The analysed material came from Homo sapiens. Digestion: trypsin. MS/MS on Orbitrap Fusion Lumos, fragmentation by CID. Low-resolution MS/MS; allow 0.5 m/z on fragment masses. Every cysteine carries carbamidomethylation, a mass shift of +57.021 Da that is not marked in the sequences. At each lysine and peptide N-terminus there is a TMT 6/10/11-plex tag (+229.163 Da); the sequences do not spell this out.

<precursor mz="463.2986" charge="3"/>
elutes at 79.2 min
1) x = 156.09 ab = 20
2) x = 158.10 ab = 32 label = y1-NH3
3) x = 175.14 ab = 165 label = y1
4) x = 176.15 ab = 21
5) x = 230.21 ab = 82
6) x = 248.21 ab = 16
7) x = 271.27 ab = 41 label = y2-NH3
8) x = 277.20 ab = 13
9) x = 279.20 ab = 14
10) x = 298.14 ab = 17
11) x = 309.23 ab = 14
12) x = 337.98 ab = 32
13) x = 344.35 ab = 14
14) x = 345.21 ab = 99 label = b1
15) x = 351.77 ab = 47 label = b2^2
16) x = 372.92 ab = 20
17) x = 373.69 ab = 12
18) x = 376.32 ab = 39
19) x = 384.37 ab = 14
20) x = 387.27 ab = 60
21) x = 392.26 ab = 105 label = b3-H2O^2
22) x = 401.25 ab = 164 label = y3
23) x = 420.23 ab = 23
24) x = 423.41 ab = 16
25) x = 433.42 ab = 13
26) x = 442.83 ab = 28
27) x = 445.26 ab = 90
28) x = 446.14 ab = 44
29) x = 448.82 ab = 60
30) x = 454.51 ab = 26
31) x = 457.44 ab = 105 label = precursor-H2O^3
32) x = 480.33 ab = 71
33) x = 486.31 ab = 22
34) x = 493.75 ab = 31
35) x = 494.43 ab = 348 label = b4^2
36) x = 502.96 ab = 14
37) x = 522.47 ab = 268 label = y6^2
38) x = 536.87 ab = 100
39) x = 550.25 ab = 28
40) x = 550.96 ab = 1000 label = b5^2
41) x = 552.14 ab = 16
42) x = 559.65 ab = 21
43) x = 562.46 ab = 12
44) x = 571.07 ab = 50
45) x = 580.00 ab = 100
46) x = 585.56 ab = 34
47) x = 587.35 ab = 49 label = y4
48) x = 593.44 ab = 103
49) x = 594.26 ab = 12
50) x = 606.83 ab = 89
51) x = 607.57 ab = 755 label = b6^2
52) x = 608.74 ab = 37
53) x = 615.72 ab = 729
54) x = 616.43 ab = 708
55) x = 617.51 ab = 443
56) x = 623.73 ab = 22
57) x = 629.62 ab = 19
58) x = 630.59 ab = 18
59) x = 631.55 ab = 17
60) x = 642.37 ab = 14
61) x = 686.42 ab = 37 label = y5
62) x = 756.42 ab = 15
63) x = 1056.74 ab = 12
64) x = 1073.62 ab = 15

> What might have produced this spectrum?
DKVWLLR (0.99)

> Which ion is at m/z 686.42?
The annotation at m/z 686.42 is y5, which stands for the last 5 residues (VWLLR), charge 1+.

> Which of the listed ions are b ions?
b1, b2, b4, b5 and b6.

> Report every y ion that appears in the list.
y1, y3, y4, y5 and y6.